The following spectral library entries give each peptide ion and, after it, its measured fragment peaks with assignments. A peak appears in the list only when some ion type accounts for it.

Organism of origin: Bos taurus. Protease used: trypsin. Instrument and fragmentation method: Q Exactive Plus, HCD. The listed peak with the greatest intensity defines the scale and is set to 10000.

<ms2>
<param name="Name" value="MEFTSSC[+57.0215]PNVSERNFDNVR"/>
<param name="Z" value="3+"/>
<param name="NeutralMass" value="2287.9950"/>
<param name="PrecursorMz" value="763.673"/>
<masses>120.081 175.119 221.128 231.113 233.095 249.123 261.091 388.230 408.159 568.772 715.351 723.859 803.874 847.390 881.904 882.399 890.907 932.426 932.916 941.430 1005.961 1014.965 1070.486 1079.487 1119.523</masses>
<heights>3623 1373 1515 713 7612 1565 10000 4180 1876 660 494 5103 2783 4521 410 549 8784 562 599 7856 1074 8770 520 1796 573</heights>
<assignment>"Imm-F" "y1" "int. FT-CO" "int. FT-H2O" "a2" "int. FT" "b2" "y3" "b3" "y9++" "y12-NH3++" "y12++" "y13++" "y14++" "y15-H2O++" "y15-NH3++" "y15++" "y16-H2O++" "y16-NH3++" "y16++" "y17-H2O++" "y17++" "y18-H2O++" "y18++" "y9-NH3"</assignment>
</ms2>
Confidence in the match: confident, 99%

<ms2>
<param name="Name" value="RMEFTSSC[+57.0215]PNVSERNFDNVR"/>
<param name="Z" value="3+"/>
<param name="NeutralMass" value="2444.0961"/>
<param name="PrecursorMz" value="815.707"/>
<masses>133.044 157.109 158.092 175.119 212.103 257.160 274.188 371.205 388.230 417.192 460.739 503.252 568.779 650.328 655.287 715.347 723.856 724.354 752.340 764.367 809.708 810.034 821.364 839.374 841.370 890.900 898.398 941.429 971.412 999.401 1014.954 1020.937 1029.446 1079.484 1086.464 1119.517 1136.008 1136.495 1145.007 1210.499 1525.657</masses>
<heights>897 1440 217 3342 888 190 468 209 8415 1078 2653 236 225 261 251 483 242 285 553 648 1764 10000 236 707 532 196 272 576 210 1903 1053 816 5810 761 1417 1422 776 1115 1365 477 271</heights>
<assignment>"Imm-C(cam)" "y1-H2O" "y1-NH3" "y1" "int. PN" "y2-NH3" "y2" "y3-NH3" "y3" "b3" "y7++" "y4" "y9++" "y5" "b11++" "y12-NH3++" "y12++" "y12++ 13C" "b6" "y6" "p-H2O+++" "p-NH3+++" "b7-H2O" "b7" "b14++" "y15++" "b15++" "y16++" "a8" "b8" "y17++" "b17-NH3++" "b17++" "y18++" "b18++" "y9-NH3" "b19++" "y19-NH3++" "y19++" "b10" "b13"</assignment>
</ms2>
Confidence in the match: confident, 99%